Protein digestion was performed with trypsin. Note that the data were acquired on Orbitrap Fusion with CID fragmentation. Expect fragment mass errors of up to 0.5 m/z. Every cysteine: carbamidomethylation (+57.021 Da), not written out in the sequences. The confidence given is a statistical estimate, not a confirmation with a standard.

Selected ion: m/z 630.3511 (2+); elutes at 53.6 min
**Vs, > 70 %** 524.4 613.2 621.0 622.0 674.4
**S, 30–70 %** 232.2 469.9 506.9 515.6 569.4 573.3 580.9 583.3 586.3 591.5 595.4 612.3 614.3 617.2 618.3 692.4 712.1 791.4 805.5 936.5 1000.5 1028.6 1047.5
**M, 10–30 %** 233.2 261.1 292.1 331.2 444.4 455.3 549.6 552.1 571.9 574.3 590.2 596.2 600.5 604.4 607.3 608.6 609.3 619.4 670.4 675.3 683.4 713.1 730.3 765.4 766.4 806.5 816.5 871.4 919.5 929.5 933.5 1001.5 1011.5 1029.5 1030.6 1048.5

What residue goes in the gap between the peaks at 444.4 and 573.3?
A gap of 128.9 fits glutamate (E), residue mass 129.0.

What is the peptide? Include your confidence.
VLNQMTELVGR
Probability: 0.99

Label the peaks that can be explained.
  524.4 y9^2
  674.4 y6
  232.2 y2
  805.5 y7
  1047.5 y9
  586.3 b5
  573.3 y5
  1028.6 b9
  580.9 y10^2
  806.5 y7 isotope
  331.2 y3
  933.5 y8
  1011.5 b9-NH3
  455.3 b4
  675.3 y6 isotope
  444.4 y4
  1048.5 y9 isotope
  816.5 b7
  929.5 b8
  670.4 b6-NH3